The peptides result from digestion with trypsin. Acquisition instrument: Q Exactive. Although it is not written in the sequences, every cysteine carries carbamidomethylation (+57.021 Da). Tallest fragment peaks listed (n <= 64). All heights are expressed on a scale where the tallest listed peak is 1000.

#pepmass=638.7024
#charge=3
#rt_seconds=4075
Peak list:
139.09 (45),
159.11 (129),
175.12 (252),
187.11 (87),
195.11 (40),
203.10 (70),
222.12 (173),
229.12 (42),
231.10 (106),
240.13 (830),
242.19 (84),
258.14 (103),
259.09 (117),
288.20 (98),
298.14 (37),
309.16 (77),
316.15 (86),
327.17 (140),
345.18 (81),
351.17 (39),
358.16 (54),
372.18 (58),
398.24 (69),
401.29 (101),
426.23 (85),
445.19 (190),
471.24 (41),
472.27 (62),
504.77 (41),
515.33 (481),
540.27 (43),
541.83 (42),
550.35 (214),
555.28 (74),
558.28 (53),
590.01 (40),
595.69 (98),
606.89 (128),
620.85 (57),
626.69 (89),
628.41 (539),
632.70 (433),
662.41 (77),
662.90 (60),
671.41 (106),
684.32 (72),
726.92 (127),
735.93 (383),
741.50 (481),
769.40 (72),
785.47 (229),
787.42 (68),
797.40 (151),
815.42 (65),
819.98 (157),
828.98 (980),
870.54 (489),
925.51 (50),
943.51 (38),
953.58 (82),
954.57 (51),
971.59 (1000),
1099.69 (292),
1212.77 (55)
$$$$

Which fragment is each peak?
971.59 -> y8, 828.98 -> y14 2+, 240.13 -> b2-H2O, 628.41 -> y5, 870.54 -> y7, 515.33 -> y4, 741.50 -> y6, 632.70 -> precursor-H2O 3+, 735.93 -> y12 2+, 1099.69 -> y9, 175.12 -> y1, 785.47 -> y13 2+, 550.35 -> y9 2+, 445.19 -> int. SVEE, 819.98 -> y14-H2O 2+, 797.40 -> b7-H2O, 327.17 -> b3-H2O, 159.11 -> int. SV-CO, 606.89 -> y10 2+, 726.92 -> y12-H2O 2+, 259.09 -> int. EE, 671.41 -> y11 2+, 231.10 -> int. TE, 258.14 -> b2, 401.29 -> y3, 288.20 -> y2, 595.69 -> y15 3+, 187.11 -> int. SV, 316.15 -> int. SVE, 426.23 -> b4-H2O, 242.19 -> int. LK, 953.58 -> y8-H2O, 345.18 -> b3, 555.28 -> b5-H2O, 684.32 -> b6-H2O, 203.10 -> int. TE-CO, 787.42 -> a7, 815.42 -> b7, 472.27 -> int. ELKT, 372.18 -> int. EEL, 1212.77 -> y10, 358.16 -> int. VEE, 954.57 -> y8-NH3, 925.51 -> b8-H2O, 229.12 -> int. VE, 541.83 -> y9-NH3 2+, 471.24 -> int. VEEL, 943.51 -> b8, 298.14 -> int. SVE-H2O

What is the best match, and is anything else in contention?
  EKSVEELKTELLNLLR, probability 0.99